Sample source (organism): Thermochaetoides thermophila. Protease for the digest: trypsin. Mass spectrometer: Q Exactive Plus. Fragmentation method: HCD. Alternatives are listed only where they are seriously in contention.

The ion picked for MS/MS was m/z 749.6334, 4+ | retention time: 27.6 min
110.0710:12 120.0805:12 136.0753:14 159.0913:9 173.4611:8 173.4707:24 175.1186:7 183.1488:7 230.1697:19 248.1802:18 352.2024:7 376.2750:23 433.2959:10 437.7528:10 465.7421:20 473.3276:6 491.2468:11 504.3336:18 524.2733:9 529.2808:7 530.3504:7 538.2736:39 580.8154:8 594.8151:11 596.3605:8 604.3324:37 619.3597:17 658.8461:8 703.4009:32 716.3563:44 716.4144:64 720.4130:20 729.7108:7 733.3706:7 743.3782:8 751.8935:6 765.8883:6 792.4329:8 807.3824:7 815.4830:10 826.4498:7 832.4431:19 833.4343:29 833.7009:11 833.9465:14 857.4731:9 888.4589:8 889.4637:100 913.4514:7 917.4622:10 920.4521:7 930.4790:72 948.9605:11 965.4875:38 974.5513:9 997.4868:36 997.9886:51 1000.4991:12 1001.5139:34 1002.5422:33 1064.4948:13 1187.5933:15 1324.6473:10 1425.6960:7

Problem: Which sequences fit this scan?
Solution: [+229.1629]-C[+57.0215]TIVEGLPGGPIM[+15.9949]THWAPPFQGTQR (99%)

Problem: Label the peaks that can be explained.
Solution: 110.07 = H immonium, 120.08 = F immonium, 159.09 = W immonium, 175.12 = y1, 230.17 = whole tag, 465.74 = y8(2+), 491.25 = b2, 604.33 = b3, 703.40 = b4, 832.44 = b5, 833.43 = y7, 889.46 = b6, 913.45 = y8-17, 920.45 = y16(2+), 930.48 = y8, 948.96 = y17(2+), 965.49 = y18-64(2+), 974.55 = a7, 997.49 = y18(2+), 997.99 = y18(2+) 13C, 1001.51 = y9, 1002.54 = b7, 1187.59 = y10, 1324.65 = y11, 1425.70 = y12